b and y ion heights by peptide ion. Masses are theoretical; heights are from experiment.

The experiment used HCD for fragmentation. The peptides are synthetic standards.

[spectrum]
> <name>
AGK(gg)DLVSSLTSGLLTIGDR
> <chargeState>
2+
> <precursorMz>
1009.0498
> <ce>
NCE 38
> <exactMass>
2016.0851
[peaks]
175.119 ... 320 (y1)
347.167 ... 130 (y3)
371.204 ... 280 (b3)
460.251 ... 70 (y4)
486.231 ... 130 (b4)
561.299 ... 100 (y5)
573.330 ... 30 (y11++)
599.315 ... 140 (b5)
674.383 ... 100 (y6)
698.383 ... 80 (b6)
844.489 ... 100 (y8)
931.521 ... 210 (y9)
1032.568 ... 300 (y10)
1086.579 ... 30 (b10)
1145.652 ... 190 (y11)
1232.684 ... 280 (y12)
1319.717 ... 999 (y13)
1418.785 ... 380 (y14)
1531.869 ... 120 (y15)
1646.896 ... 80 (y16)

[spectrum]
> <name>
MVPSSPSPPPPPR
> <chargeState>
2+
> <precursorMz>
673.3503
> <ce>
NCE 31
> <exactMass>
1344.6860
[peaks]
175.119 ... 20 (y1)
231.116 ... 130 (b2)
272.172 ... 20 (y2)
330.695 ... 759 (y6++)
369.224 ... 80 (y3)
374.211 ... 40 (y7++)
422.737 ... 210 (y8++)
502.233 ... 20 (b5)
558.296 ... 919 (y11++)
563.330 ... 310 (y5)
607.830 ... 40 (y12++)
660.383 ... 659 (y6)
747.415 ... 170 (y7)
844.468 ... 999 (y8)
931.500 ... 230 (y9)
1018.532 ... 210 (y10)
1115.584 ... 529 (y11)

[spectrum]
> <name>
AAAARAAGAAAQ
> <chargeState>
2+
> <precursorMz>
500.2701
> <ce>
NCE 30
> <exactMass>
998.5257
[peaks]
143.081 ... 789 (b2)
214.119 ... 400 (b3)
218.114 ... 270 (y2)
285.156 ... 120 (b4)
320.680 ... 100 (b8++)
356.198 ... 150 (b9++)
391.717 ... 110 (b10++)
417.209 ... 160 (y5)
512.294 ... 130 (b6)
640.353 ... 220 (b8)
711.390 ... 460 (b9)
715.385 ... 280 (y8)
782.427 ... 999 (b10)
786.422 ... 350 (y9)
857.459 ... 390 (y10)

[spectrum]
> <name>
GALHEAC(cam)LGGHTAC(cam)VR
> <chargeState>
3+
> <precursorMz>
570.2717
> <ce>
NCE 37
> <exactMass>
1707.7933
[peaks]
129.066 ... 90 (b2)
175.119 ... 310 (y1)
274.187 ... 90 (y2)
372.185 ... 150 (y6++)
379.209 ... 150 (b4)
429.206 ... 120 (y8++)
434.218 ... 140 (y3)
485.748 ... 90 (y9++)
505.255 ... 480 (y4)
508.251 ... 140 (b5)
552.256 ... 40 (b11++)
565.763 ... 170 (y10++)
579.289 ... 140 (b6)
601.282 ... 150 (y11++)
606.303 ... 999 (y5)
665.803 ... 150 (y12++)
734.333 ... 150 (y13++)
739.319 ... 130 (b7)
743.362 ... 190 (y6)
800.383 ... 260 (y7)
857.405 ... 699 (y8)
909.425 ... 40 (b9)
966.446 ... 100 (b10)
970.489 ... 230 (y9)
1130.519 ... 120 (y10)
1201.557 ... 260 (y11)